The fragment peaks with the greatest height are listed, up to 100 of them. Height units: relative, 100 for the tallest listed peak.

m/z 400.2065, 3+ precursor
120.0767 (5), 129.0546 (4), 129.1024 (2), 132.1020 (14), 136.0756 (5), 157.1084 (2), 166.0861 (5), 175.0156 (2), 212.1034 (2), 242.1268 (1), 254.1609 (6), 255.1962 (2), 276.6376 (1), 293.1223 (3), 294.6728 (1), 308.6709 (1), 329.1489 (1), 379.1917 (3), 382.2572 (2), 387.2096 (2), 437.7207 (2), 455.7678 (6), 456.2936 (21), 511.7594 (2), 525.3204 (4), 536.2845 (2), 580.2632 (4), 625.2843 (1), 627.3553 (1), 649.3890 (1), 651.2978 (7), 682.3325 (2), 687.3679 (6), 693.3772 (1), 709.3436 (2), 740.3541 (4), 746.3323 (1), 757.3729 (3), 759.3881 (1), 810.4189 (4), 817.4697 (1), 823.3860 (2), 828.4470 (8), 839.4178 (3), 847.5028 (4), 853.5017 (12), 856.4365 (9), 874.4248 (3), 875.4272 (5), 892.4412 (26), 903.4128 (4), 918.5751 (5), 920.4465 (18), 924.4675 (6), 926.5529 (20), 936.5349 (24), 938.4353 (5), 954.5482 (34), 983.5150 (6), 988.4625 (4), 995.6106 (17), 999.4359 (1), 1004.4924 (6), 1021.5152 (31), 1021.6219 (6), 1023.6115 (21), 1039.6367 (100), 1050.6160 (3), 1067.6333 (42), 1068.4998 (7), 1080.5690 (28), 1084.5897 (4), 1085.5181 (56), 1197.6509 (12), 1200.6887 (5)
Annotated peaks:
  136.08 Imm-Y
  166.09 y1
  329.15 y2
  437.72 y6(2+)
  682.33 y5-CH4SO
  746.33 y5
  874.42 y6
  924.47 y7-CH4SO
  988.46 y7
  1021.52 y8-CH4SO
  1068.50 y8-NH3
  1085.52 y8
First choice: IPNKRM(ox)NYF [fairly confident]
Elemental formula: C54H83N15O14S
Theoretical neutral mass: 1197.5965 Da
Precursor mass error: +1.0 ppm
Explained intensity: 18%
Backbone bonds with an ion: 6 of 8
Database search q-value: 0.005
Protein match: Centromere protein N (CENPN, Q96H22)
Protein's organism: Homo sapiens
Neutral mass: 1197.598 Da
Likely also present: RPKTVRDTLL, 3+, precursor 400.25. Ions: y1 132.10, b2 254.16, b3 382.26, b7 853.50, b8 954.55, b9 1067.63

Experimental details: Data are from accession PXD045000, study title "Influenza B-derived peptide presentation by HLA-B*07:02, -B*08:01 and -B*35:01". The sample derives from Homo sapiens. Sample preparation did not include digestion with a protease. MS used: Q Exactive.